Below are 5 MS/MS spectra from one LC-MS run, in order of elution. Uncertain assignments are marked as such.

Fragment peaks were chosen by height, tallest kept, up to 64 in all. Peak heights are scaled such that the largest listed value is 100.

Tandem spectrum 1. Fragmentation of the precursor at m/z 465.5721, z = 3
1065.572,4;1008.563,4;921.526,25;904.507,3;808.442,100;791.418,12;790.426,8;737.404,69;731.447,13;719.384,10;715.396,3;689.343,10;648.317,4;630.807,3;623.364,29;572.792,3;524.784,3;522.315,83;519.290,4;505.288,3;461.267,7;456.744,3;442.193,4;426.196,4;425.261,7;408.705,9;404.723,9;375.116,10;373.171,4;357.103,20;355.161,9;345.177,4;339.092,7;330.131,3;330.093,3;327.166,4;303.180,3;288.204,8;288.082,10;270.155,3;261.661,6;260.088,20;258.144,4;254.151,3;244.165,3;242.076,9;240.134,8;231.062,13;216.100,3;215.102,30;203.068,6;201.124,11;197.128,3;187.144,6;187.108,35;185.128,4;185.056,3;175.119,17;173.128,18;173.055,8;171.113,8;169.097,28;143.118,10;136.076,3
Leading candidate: VDN(deam)GSLANTPHLR
Reliability: confident
Formula: C58H95N19O21 | Precursor mass error: -0.4 ppm | Precursor neutral mass: 1393.694 Da
Matched peaks:
  175.12 y(1)
  288.20 y(2)
  425.26 y(3)
  522.32 y(4)
  261.66 y(4)^2+
  623.36 y(5)
  737.40 y(6)
  808.44 y(7)
  404.72 y(7)^2+
  921.53 y(8)
  461.27 y(8)^2+
  1008.56 y(9)
  1065.57 y(10)
  648.32 y(12)^2+
  215.10 b(2)
  330.13 b(3)
  505.29 y(4)-NH3
  303.18 y(5)-H2O^2+
  790.43 y(7)-H2O
  791.42 y(7)-NH3
  904.51 y(8)-NH3
  524.78 y(10)-NH3^2+
  187.11 a(2)
  173.06 int N(deam)G
  173.13 int SL-CO
  185.13 int LA
  201.12 int SL
  203.07 int DN(deam)-CO
  216.10 int NT
  231.06 int DN(deam)
  240.13 int GSL-H2O
  242.08 int N(deam)GS-H2O
  258.14 int GSL
  260.09 int N(deam)GS
  288.08 int DN(deam)G
  373.17 int N(deam)GSL
  375.12 int DN(deam)GS

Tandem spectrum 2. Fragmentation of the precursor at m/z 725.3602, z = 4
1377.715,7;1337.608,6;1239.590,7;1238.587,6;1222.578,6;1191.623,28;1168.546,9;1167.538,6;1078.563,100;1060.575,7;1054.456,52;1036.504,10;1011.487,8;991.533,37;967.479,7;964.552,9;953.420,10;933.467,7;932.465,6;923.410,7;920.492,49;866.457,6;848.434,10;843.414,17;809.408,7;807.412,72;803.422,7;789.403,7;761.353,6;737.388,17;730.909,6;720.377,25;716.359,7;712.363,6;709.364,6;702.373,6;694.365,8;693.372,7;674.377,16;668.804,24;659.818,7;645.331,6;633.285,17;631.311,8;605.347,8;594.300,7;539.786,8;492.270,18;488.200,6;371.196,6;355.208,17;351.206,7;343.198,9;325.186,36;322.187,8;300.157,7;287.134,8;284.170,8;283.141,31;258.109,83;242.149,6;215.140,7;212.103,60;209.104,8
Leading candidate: ADALTNAVAHVDDMPNALSALSDLHAHK picked at isotope +1
Reliability: probable
Formula: C123H197N37O42S | Precursor neutral mass: 2897.412 Da (M+1 peak)
Matched peaks:
  284.17 y(2)
  355.21 y(3)
  492.27 y(4)
  605.35 y(5)
  720.38 y(6)
  807.41 y(7)
  920.49 y(8)
  991.53 y(9)
  1078.56 y(10)
  539.79 y(10)^2+
  737.39 y(14)^2+
  967.48 y(18)^2+
  645.33 y(18)^3+
  809.41 y(23)^3+
  258.11 b(3)
  371.20 b(4)
  761.35 b(15)^2+
  702.37 y(6)-H2O
  789.40 y(7)-H2O
  343.20 a(4)
  209.10 int AH
  212.10 int PN
  215.14 int LT
  242.15 int AVA
  283.14 int PNA
  287.13 int TNA
  300.16 int DAL
  322.19 int LHA

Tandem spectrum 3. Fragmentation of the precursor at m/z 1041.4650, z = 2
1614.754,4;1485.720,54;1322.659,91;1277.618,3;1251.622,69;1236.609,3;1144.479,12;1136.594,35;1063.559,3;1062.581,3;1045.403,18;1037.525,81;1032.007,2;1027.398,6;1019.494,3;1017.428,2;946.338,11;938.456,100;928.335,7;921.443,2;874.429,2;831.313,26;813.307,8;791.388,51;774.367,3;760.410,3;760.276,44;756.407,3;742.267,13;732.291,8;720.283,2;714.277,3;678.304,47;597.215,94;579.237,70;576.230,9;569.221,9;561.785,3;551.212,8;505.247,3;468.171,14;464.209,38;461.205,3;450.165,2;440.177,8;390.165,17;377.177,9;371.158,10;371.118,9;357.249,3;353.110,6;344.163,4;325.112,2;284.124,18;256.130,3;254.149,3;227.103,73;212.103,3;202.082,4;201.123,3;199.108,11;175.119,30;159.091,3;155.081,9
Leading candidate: (pyro)-QDSGPEYADVVFLVDSSDR
Reliability: confident
Formula: C90H132N22O35 | Precursor mass error: -3.4 ppm | Precursor neutral mass: 2080.915 Da
Matched peaks:
  175.12 y(1)
  377.18 y(3)
  464.21 y(4)
  579.24 y(5)
  678.30 y(6)
  791.39 y(7)
  938.46 y(8)
  1037.53 y(9)
  1136.59 y(10)
  1251.62 y(11)
  1322.66 y(12)
  1485.72 y(13)
  1614.75 y(14)
  371.12 b(4)
  468.17 b(5)
  597.22 b(6)
  760.28 b(7)
  831.31 b(8)
  946.34 b(9)
  1045.40 b(10)
  1144.48 b(11)
  774.37 y(7)-NH3
  353.11 b(4)-H2O
  450.17 b(5)-H2O
  742.27 b(7)-H2O
  813.31 b(8)-H2O
  928.34 b(9)-H2O
  1027.40 b(10)-H2O
  440.18 a(5)
  569.22 a(6)
  155.08 int GP
  199.11 int PE-CO
  227.10 int PE
  284.12 int GPE
  371.16 int SGPE
  390.17 int PEY
  461.21 int PEYA
  576.23 int PEYAD

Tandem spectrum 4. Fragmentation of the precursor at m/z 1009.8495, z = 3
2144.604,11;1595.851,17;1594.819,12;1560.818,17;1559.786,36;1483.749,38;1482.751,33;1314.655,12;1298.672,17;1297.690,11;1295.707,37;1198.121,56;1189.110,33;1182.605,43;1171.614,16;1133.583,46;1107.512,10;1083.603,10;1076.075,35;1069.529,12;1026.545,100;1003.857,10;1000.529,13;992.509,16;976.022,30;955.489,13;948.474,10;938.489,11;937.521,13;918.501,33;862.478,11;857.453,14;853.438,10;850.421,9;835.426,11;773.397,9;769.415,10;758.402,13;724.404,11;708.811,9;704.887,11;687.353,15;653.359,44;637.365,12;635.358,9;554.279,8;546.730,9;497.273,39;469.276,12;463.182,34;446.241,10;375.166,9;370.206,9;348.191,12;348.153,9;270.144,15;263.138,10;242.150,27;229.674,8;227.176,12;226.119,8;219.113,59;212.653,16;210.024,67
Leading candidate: (carb)-DEKAFENVTDLQWLILDHNLLENSK
Reliability: likely
Next best: DEK(carb)AFENVTDLQWLILDHNLLENSK [unlikely]
Precursor neutral mass: 3026.527 Da
Matched peaks under the best match:
  348.19 y(3)
  1069.53 y(9)
  1182.61 y(10)
  1295.71 y(11)
  704.89 y(12)^2+
  918.50 y(15)^2+
  976.02 y(16)^2+
  1026.55 y(17)^2+
  1076.08 y(18)^2+
  853.44 y(14)-NH3^2+
  1189.11 y(20)-NH3^2+
  1297.69 y(22)-H2O^2+
  708.81 b(12)-NH3^2+
  348.15 int AFE

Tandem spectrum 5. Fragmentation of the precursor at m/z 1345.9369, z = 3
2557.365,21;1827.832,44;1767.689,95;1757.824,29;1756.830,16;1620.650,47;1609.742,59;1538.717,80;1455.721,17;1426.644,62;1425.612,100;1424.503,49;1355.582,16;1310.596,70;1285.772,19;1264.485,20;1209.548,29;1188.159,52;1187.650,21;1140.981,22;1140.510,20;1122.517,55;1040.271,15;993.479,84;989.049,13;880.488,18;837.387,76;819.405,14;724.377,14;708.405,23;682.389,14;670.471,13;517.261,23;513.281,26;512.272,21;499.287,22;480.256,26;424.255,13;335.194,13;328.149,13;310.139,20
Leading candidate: KC(cam)PC(cam)C(cam)YGPLEC(cam)PVFPTELAFALDTSEGVNQDTFGR
Reliability: probable
Formula: C175H263N45O57S4 | Precursor mass error: -1.5 ppm | Precursor neutral mass: 4034.789 Da
Matched peaks:
  480.26 y(4)
  837.39 y(7)
  993.48 y(9)
  1122.52 y(10)
  1209.55 y(11)
  1310.60 y(12)
  1425.61 y(13)
  1538.72 y(14)
  1609.74 y(15)
  1756.83 y(16)
  1827.83 y(17)
  1140.51 b(19)^2+
  310.14 int PTE-H2O
  328.15 int PTE
  512.27 int PTELA
  1757.82 y(16) iso1

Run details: Source species: Homo sapiens. Fragmentation | HCD.